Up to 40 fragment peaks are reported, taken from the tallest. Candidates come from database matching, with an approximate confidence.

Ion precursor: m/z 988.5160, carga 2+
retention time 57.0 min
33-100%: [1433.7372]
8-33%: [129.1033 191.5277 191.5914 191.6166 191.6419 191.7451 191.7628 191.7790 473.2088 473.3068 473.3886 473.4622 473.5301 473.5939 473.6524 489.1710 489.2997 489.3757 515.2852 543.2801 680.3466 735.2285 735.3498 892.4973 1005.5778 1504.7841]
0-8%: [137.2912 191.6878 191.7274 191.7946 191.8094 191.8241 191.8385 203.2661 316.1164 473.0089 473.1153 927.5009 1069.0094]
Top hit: KVDEAPSEDLLVAM[+31.9898]ALSR - 35%
Assigned peaks: 316.1164 = DEA internal, 515.2852 = a5+, 543.2801 = b5+, 680.3466 = y6+, 892.4973 = y8+, 1005.5778 = y9+, 1433.7372 = y13+, 1504.7841 = y14+

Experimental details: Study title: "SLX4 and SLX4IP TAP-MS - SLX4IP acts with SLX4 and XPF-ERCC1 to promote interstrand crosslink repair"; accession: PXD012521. The biological source of the sample is Homo sapiens. Sample details: strain: HEK293T; material: cells; treatment: mitomycin C; dose: 100 ng/ml; time: 24 h; extract: tandem affinity purification (streptavidin and S-protein beads). Protease for the digest: trypsin. The peptide ions were fragmented by HCD; the mass spectrometer was Q Exactive.